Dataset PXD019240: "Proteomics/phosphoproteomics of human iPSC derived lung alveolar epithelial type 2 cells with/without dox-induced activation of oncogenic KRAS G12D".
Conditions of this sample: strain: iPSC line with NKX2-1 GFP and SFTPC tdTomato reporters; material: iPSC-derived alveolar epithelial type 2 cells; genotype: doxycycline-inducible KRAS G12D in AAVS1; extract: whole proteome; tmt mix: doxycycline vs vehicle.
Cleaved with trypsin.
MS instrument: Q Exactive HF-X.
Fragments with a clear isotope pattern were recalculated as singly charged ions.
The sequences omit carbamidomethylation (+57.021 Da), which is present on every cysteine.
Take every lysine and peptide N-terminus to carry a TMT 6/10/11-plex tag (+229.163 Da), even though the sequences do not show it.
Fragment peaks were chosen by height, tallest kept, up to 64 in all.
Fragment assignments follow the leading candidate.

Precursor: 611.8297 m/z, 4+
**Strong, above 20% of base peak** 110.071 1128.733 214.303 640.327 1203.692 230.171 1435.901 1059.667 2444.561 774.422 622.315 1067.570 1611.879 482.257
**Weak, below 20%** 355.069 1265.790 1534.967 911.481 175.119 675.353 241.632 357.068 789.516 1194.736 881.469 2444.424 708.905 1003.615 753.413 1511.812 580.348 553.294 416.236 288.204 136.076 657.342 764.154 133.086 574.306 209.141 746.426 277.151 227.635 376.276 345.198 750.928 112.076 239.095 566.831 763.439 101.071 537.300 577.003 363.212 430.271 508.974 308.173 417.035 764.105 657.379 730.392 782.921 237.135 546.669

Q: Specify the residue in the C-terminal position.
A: R, arginine.

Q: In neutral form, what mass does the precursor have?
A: 2443.290 Da, found by subtracting 1.00728 from the m/z and multiplying the difference by 4.

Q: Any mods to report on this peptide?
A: Yes. Modification(s): oxidation on M7.

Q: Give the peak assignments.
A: {"y1 +R": 175.119, "y5": 789.516, "y7 +VD": 1003.615, "y8^2 +E": 566.831, "y9 +A": 1203.692, "y11^2 +NV": 708.905, "b1 +D": 345.198, "b2 +H": 482.257, "b2^2": 241.632, "b3 +A": 553.294, "b3^2": 277.151, "b4 +S": 640.327, "b5 +I": 753.413, "b6 +Q": 881.469, "b4-18": 622.315, "imm(Q)": 101.071, "imm(H)": 110.071, "whole tag": 230.171}

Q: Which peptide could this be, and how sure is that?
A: {"DHASIQM[+15.9949]NVAEVDKVTGR": "secure"}

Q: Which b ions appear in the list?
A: b1, b2, b3, b4, b5 and b6.

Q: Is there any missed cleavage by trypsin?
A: The sequence shows 1: after K14.